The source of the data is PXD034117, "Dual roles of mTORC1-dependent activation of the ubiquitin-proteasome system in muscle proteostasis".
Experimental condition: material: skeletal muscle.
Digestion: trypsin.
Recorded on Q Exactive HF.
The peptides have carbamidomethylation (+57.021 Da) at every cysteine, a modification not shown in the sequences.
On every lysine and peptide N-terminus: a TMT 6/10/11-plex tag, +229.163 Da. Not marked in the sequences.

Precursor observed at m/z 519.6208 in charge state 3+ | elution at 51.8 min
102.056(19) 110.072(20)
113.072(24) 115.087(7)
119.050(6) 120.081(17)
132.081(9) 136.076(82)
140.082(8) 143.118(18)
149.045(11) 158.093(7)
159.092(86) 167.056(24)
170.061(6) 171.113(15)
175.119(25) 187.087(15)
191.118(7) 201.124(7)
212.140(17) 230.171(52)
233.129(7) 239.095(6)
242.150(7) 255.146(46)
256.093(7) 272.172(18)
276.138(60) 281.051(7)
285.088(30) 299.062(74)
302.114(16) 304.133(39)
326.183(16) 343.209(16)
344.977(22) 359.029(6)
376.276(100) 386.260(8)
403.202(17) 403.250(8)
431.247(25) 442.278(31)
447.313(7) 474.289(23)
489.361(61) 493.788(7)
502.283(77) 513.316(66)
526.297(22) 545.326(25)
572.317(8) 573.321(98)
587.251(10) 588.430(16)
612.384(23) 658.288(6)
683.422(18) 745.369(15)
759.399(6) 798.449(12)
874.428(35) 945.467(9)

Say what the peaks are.
158.093 (y1-NH3); 159.092 (imm W); 175.119 (y1); 230.171 (intact tag); 242.150 (internal-AVA); 255.146 (y2-NH3); 272.172 (y2); 326.183 (y3-NH3); 343.209 (y3); 403.250 (a3); 431.247 (b3); 442.278 (y4); 474.289 (a4); 502.283 (b4); 513.316 (y5); 545.326 (a5); 573.321 (b5); 612.384 (y6); 683.422 (y7); 759.399 (b6); 798.449 (y8); 874.428 (b7); 945.467 (b8)

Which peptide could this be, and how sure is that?
- GGSAAWDAVAVAPR | firm

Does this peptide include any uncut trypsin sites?
Missed sites: 0.